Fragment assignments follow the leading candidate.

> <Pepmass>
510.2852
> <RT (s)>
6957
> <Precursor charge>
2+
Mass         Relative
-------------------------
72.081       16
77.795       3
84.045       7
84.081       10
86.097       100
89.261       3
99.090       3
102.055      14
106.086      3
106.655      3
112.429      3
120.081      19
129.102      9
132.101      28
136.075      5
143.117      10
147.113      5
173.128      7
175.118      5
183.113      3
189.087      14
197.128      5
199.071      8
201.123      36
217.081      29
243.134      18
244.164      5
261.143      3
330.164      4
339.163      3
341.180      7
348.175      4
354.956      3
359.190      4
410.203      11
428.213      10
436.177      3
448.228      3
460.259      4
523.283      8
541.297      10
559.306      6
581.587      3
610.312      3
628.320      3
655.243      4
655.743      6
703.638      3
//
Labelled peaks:
84.045  immonium E-H2O
86.097  immonium L/I
102.055  immonium E
132.101  y1
173.128  a2
183.113  b2-H2O
189.087  internal SE-CO
199.071  internal SE-H2O
201.123  b2
217.081  internal SE
243.134  y2-H2O
261.143  y2
330.164  y3-H2O
348.175  y3
359.190  internal LSSA
541.297  b6-H2O
559.306  b6
Top hit: LSLSSAISEL (99%)
Formula: C44H78N10O17; Calculated mass: 1018.5546 Da; Explained intensity: 62%; Bond coverage: 5 of 9; Source protein: 4-hydroxy-tetrahydrodipicolinate synthase (dapA, A0ABN3ZCG7); Protein positions: 280-289; Protein's organism: Bacillus atrophaeus; Measured neutral mass: 1018.556 Da; Residues whose order the peaks leave open: L1-S2, L3-A6

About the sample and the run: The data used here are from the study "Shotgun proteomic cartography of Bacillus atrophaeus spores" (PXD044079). The sample was sourced from Bacillus atrophaeus ATCC 9372. Proteins were subjected to digestion with trypsin. Instrument of acquisition: Q Exactive HF.